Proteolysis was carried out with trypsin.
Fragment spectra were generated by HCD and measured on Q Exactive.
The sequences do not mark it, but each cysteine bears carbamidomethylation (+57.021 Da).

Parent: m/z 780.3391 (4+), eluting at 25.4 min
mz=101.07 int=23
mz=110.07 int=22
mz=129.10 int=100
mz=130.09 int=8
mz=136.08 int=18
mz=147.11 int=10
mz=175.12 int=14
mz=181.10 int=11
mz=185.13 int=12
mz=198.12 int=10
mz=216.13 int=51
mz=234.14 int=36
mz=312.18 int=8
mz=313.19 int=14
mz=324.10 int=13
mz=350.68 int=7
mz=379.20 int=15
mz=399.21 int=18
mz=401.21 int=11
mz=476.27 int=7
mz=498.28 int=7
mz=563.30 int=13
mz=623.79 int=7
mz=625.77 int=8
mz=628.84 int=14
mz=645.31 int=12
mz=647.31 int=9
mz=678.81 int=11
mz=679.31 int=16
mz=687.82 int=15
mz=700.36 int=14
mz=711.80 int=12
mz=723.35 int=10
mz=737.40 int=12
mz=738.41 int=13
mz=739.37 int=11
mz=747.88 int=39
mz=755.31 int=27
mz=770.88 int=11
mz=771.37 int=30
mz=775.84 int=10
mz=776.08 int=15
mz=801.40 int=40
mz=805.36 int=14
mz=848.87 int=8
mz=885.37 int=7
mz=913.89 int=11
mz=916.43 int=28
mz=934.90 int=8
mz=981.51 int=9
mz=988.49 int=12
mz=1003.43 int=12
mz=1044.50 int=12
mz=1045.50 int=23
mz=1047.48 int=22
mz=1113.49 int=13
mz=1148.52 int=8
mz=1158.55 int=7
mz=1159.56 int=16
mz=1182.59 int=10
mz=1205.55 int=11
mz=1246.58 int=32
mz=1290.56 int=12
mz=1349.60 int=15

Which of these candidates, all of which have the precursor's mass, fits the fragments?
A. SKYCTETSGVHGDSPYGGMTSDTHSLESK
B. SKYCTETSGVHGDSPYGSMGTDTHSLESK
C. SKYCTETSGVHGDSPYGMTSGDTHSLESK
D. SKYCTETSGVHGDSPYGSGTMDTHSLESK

Chosen: D (SKYCTETSGVHGDSPYGSGTMDTHSLESK). For the b and y ions, the match counts are 23 for A, 24 for B, 23 for C and 26 for D.

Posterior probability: 99%
Fragment matches: 147.11 (y1) | 234.14 (y2) | 476.27 (y4) | 563.30 (y5) | 700.36 (y6) | 350.68 (y6++) | 801.40 (y7) | 401.21 (y7++) | 916.43 (y8) | 1047.48 (y9) | 1148.52 (y10) | 1205.55 (y11) | 1349.60 (y13) | 805.36 (y15++) | 848.87 (y16++) | 934.90 (y18++) | 1003.43 (y19++) | 1290.56 (y25++) | 216.13 (b2) | 379.20 (b3) | 1113.49 (b10) | 625.77 (b11++) | 711.80 (b13++) | 755.31 (b14++) | 885.37 (b16++) | 913.89 (b17++) | 129.10 (y1-H2O) | 130.09 (y1-NH3) | 198.12 (b2-H2O) | 181.10 (b3-H2O++) | 775.84 (parent-H2O++++) | 776.08 (parent-NH3++++) | 324.10 (internal YC) | 110.07 (imm(H)) | 136.08 (imm(Y))
Probably mixed in: LAQSNGWGVM(ox)VSHR, charge 2, m/z 779.38; its peaks: 175.12 (y1) | 185.13 (b2) | 312.18 (y2) | 313.19 (b3) | 399.21 (y3) | 498.28 (y4) | 645.31 (y5) | 1044.50 (y9) | 1158.55 (y10) | 1159.56 (b11)